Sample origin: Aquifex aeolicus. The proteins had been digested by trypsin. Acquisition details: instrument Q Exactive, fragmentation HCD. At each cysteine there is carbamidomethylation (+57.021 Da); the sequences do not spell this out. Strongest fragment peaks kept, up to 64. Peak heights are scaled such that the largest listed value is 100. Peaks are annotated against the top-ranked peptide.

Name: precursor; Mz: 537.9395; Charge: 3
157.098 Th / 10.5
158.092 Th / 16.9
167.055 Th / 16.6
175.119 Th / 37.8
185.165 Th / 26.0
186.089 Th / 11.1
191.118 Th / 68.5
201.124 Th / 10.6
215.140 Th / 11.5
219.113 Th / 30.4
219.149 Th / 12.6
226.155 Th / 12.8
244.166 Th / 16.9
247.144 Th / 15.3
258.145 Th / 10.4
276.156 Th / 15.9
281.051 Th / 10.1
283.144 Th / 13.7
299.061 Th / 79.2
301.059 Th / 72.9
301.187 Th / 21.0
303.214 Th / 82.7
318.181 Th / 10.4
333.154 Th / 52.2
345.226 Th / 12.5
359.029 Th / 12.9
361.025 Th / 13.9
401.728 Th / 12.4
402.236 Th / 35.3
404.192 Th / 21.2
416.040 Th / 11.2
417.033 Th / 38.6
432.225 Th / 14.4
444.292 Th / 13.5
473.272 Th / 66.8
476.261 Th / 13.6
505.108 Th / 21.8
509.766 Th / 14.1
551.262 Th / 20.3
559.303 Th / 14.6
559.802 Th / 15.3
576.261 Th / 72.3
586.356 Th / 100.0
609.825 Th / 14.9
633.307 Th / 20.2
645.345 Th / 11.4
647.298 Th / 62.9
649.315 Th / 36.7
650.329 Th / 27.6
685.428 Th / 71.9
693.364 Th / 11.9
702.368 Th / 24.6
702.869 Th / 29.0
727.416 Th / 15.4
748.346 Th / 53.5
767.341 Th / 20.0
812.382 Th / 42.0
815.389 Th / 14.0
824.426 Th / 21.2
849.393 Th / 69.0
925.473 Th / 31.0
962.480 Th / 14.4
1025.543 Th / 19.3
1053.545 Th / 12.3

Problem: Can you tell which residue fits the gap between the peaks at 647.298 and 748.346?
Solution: With a residue mass of 101.048, threonine (T) matches the gap of 101.048.

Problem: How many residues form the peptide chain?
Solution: 15 residues long.

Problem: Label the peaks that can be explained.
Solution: 276.156 is y2 +EK, 576.261 is y5 +GNE, 647.298 is y6 +A, 748.346 is y7 +T, 849.393 is y8 +T, 962.480 is y9 +I, 219.113 is b2 +AF, 333.154 is b3 +N, 404.192 is b4 +A, 551.262 is b5 +F, 650.329 is b6 +V, 258.145 is y2-H2O, 633.307 is b6-NH3, 191.118 is a2, 318.181 is internal AFV, 432.225 is internal NAFV

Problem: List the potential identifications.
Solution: AFNAFVITTAGNEEK 99%

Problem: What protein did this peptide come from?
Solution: Alcohol dehydrogenase (adh1, O67374), residues 190 to 204.

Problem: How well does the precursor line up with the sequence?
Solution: The m/z calculates to 537.9386, so the error is +1.6 ppm.

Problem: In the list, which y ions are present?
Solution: y2, y5, y6, y7, y8 and y9.

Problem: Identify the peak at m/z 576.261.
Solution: The identity of the m/z 576.261 peak is y5: the last 5 residues (GNEEK), charge 1+.